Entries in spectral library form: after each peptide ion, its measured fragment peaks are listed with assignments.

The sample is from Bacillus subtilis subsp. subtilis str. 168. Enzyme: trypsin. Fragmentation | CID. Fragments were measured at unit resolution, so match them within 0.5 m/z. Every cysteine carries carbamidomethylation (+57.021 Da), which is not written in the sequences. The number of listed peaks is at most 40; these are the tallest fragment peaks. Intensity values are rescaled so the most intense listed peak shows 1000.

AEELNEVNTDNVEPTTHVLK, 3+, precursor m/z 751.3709
330.0 73 b3
398.4 82 y7^2
540.3 89 b5-NH3
569.5 81 y10^2
587.5 79
605.4 73
637.4 369
643.1 85
669.2 109 b6-NH3 or y12-NH3^2
670.3 60
677.6 97 y12^2
684.9 106 y18^3
686.3 137 b6
687.5 61
699.6 90
716.5 83
733.6 123
734.6 793 y13^2
735.4 96
739.9 179
775.4 72
776.2 63
784.2 785 y14^2
785.1 255
795.6 183 y7
796.6 63 y7 M+1
839.8 76
848.7 379 y15^2
849.7 83
897.7 85
905.7 1000 y16^2
906.6 361
924.6 110 y8
953.8 75
962.3 436 y17^2
963.2 282
1017.9 149
1019.2 66
1026.8 928 y18^2
1027.7 332
Probability correct: 99%

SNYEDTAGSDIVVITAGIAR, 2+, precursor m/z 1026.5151
588.4 838 y6
589.4 197 y6 M+1
701.5 900 y7
702.5 172 y7 M+1
781.3 288 b7
796.7 184
800.6 615 y8
801.7 323 y8 M+1
842.6 175
843.8 254
844.5 308 y17^2
896.3 426
899.7 517 y9
902.1 570
928.7 178
934.9 349
952.9 272
953.9 173
961.0 166
963.8 210
1005.2 201
1008.7 673
1009.6 329
1012.7 178 y10
1127.8 233 y11
1128.8 196 y11 M+1
1136.7 199 b11-NH3
1153.5 357 b11
1215.0 270 y12
1252.7 261 b12
1253.8 198 b12 M+1
1271.9 1000 y13
1272.9 538 y13 M+1
1342.9 360 y14
1351.6 406 b13
1352.8 248 b13 M+1
1444.1 209 y15
1446.9 266 b14-H2O
1447.9 179 b14-H2O M+1
1464.8 244 b14
Probability correct: 99%